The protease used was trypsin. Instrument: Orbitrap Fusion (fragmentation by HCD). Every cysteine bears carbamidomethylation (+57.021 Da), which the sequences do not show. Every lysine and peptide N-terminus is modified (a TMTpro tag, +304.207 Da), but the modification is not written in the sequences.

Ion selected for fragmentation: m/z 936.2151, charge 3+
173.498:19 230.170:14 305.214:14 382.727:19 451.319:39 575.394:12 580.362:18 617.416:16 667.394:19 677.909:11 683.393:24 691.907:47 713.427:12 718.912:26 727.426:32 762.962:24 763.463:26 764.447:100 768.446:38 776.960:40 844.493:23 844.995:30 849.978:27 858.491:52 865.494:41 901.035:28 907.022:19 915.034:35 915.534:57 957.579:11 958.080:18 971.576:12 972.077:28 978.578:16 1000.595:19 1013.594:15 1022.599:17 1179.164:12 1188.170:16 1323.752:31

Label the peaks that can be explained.
451.319 y(1) +K | 580.362 y(2) +E | 667.394 y(3) +S | 764.447 y(4) +P | 382.727 y(4)²⁺ | 865.494 y(5) +T | 978.578 y(6) +I | 617.416 b(2) +RR | 691.907 b(9)²⁺ | 727.426 b(10)²⁺ +A | 776.960 b(11)²⁺ +V | 858.491 b(12)²⁺ +Y | 915.034 b(13)²⁺ +L | 971.576 b(14)²⁺ +I | 683.393 b(9)-NH3²⁺ | 718.912 b(10)-NH3²⁺ | 768.446 b(11)-NH3²⁺ | 849.978 b(12)-NH3²⁺ | 1013.594 b(15)-NH3²⁺ | 305.214 tag ion | 915.534 b(13)²⁺ 13C

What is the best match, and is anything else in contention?
RREPLPSLEAVYLITPSEK, 0.99

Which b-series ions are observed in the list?
b2, b9, b10, b11, b12, b13 and b14.

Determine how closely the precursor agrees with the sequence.
Compared with the calculated m/z (936.2156), the error amounts to -0.5 ppm.